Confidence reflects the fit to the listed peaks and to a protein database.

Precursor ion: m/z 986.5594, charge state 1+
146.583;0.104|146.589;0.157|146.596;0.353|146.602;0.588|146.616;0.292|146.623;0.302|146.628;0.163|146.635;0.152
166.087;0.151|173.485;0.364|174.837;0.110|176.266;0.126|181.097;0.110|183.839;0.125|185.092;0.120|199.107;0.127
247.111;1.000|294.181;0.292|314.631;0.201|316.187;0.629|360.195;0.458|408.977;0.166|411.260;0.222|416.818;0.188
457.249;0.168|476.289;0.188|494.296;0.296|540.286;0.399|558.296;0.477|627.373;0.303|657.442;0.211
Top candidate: VM(ox)IPTLPSI
ID confidence: secure, 99%
Next best: none found
Chemical formula: C45H79N9O13S
Theoretical neutral mass: 985.5518 Da
Precursor mass error: +0.3 ppm
Share of listed intensity explained: 50%
Backbone bonds with an ion: 5 of 8
Protein: Serine/threonine-protein kinase ATR (ATR, Q13535)
Species: Homo sapiens
Precursor neutral mass: 985.552 Da
Residues whose order the peaks leave open: V1-M2, P7-I9
Labelled peaks: y3 at 316.187; y6 at 627.373; b2 at 247.111; b3 at 360.195; b4 at 457.249; b5 at 558.296; y4-H2O at 411.260; b5-CH4SO at 494.296; b5-H2O at 540.286; int PT-H2O at 181.097; int PS at 185.092; int PT at 199.107

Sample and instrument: Organism of origin: Homo sapiens. Sample conditions: run type: fraction series; strain: SK-N-MC expressing HLA-A*02:01; material: cells; health: Ewing sarcoma; treatment: untreated; extract: HLA class I peptides (bb7.2 immunoprecipitation); fraction: 2. The peptides were analyzed without enzymatic digestion. Acquired on Orbitrap Fusion.